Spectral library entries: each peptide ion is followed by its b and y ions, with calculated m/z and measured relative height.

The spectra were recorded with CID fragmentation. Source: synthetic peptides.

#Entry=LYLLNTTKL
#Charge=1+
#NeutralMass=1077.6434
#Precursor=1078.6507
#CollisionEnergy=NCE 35
#mass,Height [%],label
361.245,7,y3
390.239,16,b3
462.292,13,y4
503.323,8,b4
576.335,48,y5
617.366,15,b5
689.419,49,y6
718.413,13,b6
802.503,100,y7
819.461,27,b7
947.556,36,b8
965.567,38,y8

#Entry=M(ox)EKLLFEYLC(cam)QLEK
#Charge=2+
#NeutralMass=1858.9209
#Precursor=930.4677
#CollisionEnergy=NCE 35
#mass,Height [%],label
276.155,1,y2
277.085,2,b2
389.239,4,y3
405.180,6,b3
454.233,15,b7^2
477.242,1,y7^2
517.298,5,y4
518.264,17,b4
535.765,1,b8^2
541.763,1,y8^2
592.307,1,b9^2
615.297,1,y9^2
631.348,24,b5
672.322,1,b10^2
677.329,27,y5
728.381,2,y11^2
736.352,3,b11^2
778.417,16,b6
790.413,23,y6
792.429,43,y12^2
792.894,43,b12^2
857.415,4,b13^2
907.459,19,b7
953.476,43,y7
1070.523,9,b8
1082.519,52,y8
1183.607,14,b9
1229.587,100,y9
1342.671,69,y10
1343.637,45,b10
1455.755,41,y11
1471.696,6,b11
1583.850,5,y12
1584.780,10,b12
1712.893,1,y13
1713.823,5,b13

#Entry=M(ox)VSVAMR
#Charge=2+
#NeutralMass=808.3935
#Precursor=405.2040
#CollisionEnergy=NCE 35
#mass,Height [%],label
175.119,5,y1
247.111,25,b2
282.152,1,y5^2
306.159,7,y2
334.143,9,b3
377.197,19,y3
433.212,1,b4
476.265,18,y4
504.249,2,b5
563.297,100,y5
635.289,1,b6
662.365,4,y6

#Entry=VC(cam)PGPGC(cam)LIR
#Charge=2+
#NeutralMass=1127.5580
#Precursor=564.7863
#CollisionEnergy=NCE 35
#mass,Height [%],label
175.119,1,y1
260.106,23,b2
288.203,1,y2
357.159,1,b3
358.200,1,y6^2
401.287,1,y3
414.181,2,b4
435.237,100,y8^2
511.233,1,b5
515.252,6,y9^2
561.318,1,y4
568.255,1,b6
618.339,1,y5
715.392,4,y6
728.285,1,b7
772.413,2,y7
841.370,1,b8
869.466,82,y8
954.454,2,b9
1029.497,1,y9

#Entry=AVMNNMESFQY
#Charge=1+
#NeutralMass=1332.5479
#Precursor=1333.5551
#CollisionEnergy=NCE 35
#mass,Height [%],label
416.196,2,b4
457.208,1,y3
530.239,5,b5
544.240,3,y4
661.280,13,b6
673.283,8,y5
790.322,20,b7
804.323,8,y6
877.354,33,b8
918.366,7,y7
1024.423,56,b9
1032.409,8,y8
1152.481,100,b10
1163.450,22,y9
1262.518,1,y10